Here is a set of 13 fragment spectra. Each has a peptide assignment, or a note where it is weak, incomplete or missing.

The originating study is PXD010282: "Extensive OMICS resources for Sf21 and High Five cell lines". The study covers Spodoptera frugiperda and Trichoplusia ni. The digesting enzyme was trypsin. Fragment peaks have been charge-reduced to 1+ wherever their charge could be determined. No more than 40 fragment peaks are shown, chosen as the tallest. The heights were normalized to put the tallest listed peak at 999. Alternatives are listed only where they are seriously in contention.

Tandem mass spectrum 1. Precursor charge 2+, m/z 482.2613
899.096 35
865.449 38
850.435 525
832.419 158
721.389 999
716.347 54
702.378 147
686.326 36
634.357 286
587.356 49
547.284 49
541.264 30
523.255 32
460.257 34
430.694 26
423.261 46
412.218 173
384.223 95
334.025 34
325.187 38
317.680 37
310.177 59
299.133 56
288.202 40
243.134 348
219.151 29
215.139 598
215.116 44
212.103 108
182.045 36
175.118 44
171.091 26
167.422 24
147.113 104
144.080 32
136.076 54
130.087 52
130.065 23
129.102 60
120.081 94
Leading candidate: IESPNLYK
Posterior probability: 0.95
Modifications: none | Theoretical neutral mass: 962.5073 Da | Error: +0.8 ppm | Cleavages seen: 6 of 7 | Order not shown by the fragments: P4-N5
Peak assignments: 147.113: y1, 310.177: y2, 423.261: y3, 634.357: y5, 317.680: y5++, 721.389: y6, 850.435: y7, 243.134: b2, 541.264: b5, 129.102: y1-H2O, 130.087: y1-NH3, 832.419: y7-H2O, 523.255: b5-H2O, 215.139: a2, 212.103: int. PN, 299.133: int. SPN, 325.187: int. PNL, 412.218: int. SPNL, 136.076: Imm-Y

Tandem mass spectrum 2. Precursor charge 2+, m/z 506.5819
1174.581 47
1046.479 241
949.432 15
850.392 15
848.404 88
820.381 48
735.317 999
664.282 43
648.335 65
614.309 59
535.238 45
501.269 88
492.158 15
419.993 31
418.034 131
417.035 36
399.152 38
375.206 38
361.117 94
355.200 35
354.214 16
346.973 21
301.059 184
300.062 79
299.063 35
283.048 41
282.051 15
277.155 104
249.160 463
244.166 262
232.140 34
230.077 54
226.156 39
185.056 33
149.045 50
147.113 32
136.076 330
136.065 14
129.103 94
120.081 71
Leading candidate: no peptide assigned

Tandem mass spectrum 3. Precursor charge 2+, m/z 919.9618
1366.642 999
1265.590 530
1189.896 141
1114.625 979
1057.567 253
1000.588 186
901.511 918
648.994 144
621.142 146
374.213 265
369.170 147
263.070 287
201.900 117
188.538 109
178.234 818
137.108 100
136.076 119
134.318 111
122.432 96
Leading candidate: LIM(+15.99)VTGDNIMTAMSVAR
Posterior probability: 0.60
Peak assignments: 1265.590: y12, 1366.642: y13, 374.213: b3

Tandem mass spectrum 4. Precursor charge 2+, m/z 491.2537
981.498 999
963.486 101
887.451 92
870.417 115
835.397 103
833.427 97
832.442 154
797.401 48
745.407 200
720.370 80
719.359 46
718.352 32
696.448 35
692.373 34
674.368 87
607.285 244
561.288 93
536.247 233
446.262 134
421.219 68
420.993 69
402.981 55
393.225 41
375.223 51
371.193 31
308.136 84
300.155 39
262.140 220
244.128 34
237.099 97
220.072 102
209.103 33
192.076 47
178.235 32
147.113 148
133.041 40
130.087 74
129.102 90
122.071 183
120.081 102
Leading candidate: KYSNNIDK
Posterior probability: 0.30
Peak assignments: 147.113: y1, 262.140: y2, 375.223: y3, 607.285: b5, 720.370: b6, 835.397: b7, 129.102: y1-H2O, 130.087: y1-NH3, 244.128: y2-H2O, 692.373: a6, 981.498: precursor

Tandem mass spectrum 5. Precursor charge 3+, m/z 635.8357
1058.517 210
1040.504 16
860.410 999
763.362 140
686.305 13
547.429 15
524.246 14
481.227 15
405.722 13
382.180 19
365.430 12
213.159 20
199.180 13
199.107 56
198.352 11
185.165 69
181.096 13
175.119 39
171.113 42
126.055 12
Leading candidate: no peptide assigned

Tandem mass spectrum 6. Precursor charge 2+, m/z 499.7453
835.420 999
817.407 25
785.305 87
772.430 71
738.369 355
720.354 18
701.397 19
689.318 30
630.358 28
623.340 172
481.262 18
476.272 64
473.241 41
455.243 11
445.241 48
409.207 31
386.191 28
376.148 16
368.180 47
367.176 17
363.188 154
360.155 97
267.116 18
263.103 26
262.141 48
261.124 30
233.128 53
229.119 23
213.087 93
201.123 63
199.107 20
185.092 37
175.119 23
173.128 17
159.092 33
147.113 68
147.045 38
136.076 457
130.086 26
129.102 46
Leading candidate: YPDFITDK
Posterior probability: 0.98
Modifications: none | Theoretical neutral mass: 997.4757 Da | Error: +0.4 ppm | Cleavages seen: 7 of 7 | From protein: Aurora kinase (LOC113508823, A0A7E5X4Y6) | Organism: Trichoplusia ni | Order not shown by the fragments: none
Peak assignments: 147.113: y1, 262.141: y2, 363.188: y3, 476.272: y4, 623.340: y5, 738.369: y6, 835.420: y7, 261.124: b2, 376.148: b3, 129.102: y1-H2O, 130.086: y1-NH3, 720.354: y6-H2O, 817.407: y7-H2O, 409.207: y7-H2O++, 233.128: a2, 185.092: int. PD-CO, 213.087: int. PD, 263.103: int. DF, 360.155: int. PDF, 473.241: int. PDFI, 689.318: int. PDFITD, 136.076: Imm-Y

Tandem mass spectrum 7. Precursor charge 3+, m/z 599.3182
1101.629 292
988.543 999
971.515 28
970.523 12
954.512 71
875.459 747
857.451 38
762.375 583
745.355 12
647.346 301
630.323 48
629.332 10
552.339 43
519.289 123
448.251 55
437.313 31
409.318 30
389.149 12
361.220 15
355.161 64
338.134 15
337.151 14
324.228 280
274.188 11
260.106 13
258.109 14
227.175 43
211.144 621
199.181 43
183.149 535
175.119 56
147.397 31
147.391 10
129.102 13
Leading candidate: not identified

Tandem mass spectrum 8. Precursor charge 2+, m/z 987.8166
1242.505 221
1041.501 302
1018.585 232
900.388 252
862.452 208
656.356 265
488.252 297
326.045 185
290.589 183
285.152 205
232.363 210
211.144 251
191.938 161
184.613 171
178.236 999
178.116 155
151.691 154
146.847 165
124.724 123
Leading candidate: unknown

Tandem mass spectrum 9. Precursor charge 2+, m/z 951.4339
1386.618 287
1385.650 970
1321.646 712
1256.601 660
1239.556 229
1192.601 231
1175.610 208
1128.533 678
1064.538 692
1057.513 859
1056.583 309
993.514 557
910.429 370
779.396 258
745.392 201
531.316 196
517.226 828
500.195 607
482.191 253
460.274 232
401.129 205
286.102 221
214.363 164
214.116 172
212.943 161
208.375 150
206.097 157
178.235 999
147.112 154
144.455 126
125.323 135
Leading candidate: none found

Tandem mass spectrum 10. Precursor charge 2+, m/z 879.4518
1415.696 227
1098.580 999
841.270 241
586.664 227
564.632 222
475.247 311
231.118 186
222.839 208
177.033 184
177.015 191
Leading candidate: MVISTQPINALDWNR
Posterior probability: 0.60
Peak assignments: 475.247: y3, 1098.580: y9, 231.118: b2

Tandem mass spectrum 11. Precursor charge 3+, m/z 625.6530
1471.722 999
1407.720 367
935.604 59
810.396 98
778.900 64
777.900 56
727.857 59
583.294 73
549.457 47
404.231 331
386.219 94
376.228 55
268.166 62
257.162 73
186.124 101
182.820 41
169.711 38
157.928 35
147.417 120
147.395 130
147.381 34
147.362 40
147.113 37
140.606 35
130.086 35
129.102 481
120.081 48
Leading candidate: unknown

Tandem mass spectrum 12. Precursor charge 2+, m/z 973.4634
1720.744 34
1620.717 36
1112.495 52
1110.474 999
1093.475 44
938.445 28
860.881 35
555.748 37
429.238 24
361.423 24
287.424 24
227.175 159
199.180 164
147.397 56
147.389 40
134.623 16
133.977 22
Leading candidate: none found

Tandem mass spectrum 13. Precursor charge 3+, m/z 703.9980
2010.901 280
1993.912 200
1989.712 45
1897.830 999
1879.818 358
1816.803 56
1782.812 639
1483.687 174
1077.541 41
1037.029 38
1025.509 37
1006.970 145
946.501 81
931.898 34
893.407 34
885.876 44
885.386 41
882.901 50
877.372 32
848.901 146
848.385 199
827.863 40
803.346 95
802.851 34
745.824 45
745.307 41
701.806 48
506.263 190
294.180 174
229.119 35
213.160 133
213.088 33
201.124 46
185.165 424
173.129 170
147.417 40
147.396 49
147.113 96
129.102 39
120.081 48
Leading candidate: unassigned